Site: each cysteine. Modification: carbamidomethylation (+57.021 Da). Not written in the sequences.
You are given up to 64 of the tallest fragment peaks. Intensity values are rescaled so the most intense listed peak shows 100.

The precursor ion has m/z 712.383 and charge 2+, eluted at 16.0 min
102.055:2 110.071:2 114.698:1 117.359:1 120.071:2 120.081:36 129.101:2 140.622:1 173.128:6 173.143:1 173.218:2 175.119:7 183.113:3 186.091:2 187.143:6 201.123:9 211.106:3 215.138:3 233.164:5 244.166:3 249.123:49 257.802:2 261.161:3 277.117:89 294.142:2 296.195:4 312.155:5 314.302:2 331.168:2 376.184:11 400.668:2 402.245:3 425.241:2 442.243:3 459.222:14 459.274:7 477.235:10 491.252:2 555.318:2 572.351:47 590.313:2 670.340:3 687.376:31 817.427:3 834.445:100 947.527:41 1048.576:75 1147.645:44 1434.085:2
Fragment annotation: y1 175.119 | y4 402.245 | y6 572.351 | y7 687.376 | y8 834.445 | y9 947.527 | y10 1048.576 | y11 1147.645 | b2 277.117 | b3 376.184 | b4 477.235 | b5 590.313 | y5-NH3 442.243 | y6-NH3 555.318 | y8-NH3 817.427 | b4-H2O 459.222 | a2 249.123 | int. VT-CO 173.128 | int. VT-H2O 183.113 | int. TI-CO 187.143 | int. VT 201.123 | int. TI 215.138 | int. IF-CO 233.164 | int. IF 261.161 | Imm-E 102.055 | Imm-F 120.081
Proposed peptides: {"FEVTIFDLGGGIR": "99%"}
Mods: none | Elemental formula: C66H102N16O19 | Calculated monoisotopic mass: 1422.7507 Da

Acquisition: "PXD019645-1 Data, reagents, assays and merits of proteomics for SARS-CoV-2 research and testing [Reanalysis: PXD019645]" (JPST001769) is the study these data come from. Digested with trypsin. Analysis was carried out on Orbitrap Fusion Lumos.